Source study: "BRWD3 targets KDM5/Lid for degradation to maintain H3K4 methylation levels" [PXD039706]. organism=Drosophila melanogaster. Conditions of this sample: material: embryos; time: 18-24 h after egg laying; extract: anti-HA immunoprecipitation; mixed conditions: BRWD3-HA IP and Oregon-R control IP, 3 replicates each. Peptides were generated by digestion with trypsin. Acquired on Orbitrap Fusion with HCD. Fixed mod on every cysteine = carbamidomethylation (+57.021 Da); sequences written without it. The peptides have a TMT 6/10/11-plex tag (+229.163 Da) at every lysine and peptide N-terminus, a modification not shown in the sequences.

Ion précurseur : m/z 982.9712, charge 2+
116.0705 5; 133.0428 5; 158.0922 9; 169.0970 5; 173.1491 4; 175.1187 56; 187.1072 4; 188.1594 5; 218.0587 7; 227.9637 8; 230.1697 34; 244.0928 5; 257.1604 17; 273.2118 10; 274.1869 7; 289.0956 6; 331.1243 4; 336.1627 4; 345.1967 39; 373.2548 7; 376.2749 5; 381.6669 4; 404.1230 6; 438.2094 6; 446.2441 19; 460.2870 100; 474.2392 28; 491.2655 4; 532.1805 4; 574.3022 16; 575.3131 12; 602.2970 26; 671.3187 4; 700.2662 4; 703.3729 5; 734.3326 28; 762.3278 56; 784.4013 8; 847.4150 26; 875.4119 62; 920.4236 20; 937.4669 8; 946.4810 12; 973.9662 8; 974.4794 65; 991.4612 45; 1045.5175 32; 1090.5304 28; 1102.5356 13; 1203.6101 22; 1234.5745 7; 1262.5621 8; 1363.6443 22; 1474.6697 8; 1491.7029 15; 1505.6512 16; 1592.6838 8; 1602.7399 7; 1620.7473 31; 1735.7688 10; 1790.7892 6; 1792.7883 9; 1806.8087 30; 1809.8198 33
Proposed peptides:
- DEQCLVAGCQDSVVR - confident, 99%
Modified residues: only the fixed ones
Elemental formula: C76[13C]4H134N23[15N]O29S2
Monoisotopic mass: 1963.9295 Da
Precursor error: -0.8 ppm
From protein: WD repeat domain-containing protein 83 (MET30, Q9VJL9)
Position in protein: 194-208
Species: Drosophila melanogaster
Neutral mass: 1963.928 Da
Identified fragments:
* 460.2870 = y4
* 974.4794 = b6
* 875.4119 = b5
* 762.3278 = b4
* 175.1187 = y1
* 991.4612 = y9
* 345.1967 = b1
* 230.1697 = tag ion
* 1045.5175 = b7
* 1620.7473 = y14
* 474.2392 = b2
* 734.3326 = a4
* 1090.5304 = y10
* 602.2970 = b3
* 847.4150 = a5
* 1203.6101 = y11
* 1363.6443 = y12
* 920.4236 = y8
* 446.2441 = a2
* 257.1604 = y2-NH3
* 1505.6512 = b11
* 574.3022 = a3
* 1491.7029 = y13
* 1102.5356 = b8
* 575.3131 = y5
* 946.4810 = a6
* 158.0922 = y1-NH3
* 1474.6697 = y13-NH3
* 973.9662 = precursor-H2O^2+
* 1592.6838 = b12
* 1262.5621 = b9
* 373.2548 = y3
* 1234.5745 = a9
* 218.0587 = int GC
* 274.1869 = y2
* 1602.7399 = y14-H2O
* 289.0956 = int QC
* 404.1230 = int CQD
* 703.3729 = y6
* 244.0928 = int QD
* 133.0428 = immonium C(cam)
* 169.0970 = int SV-H2O
* 187.1072 = int SV
* 331.1243 = int QDS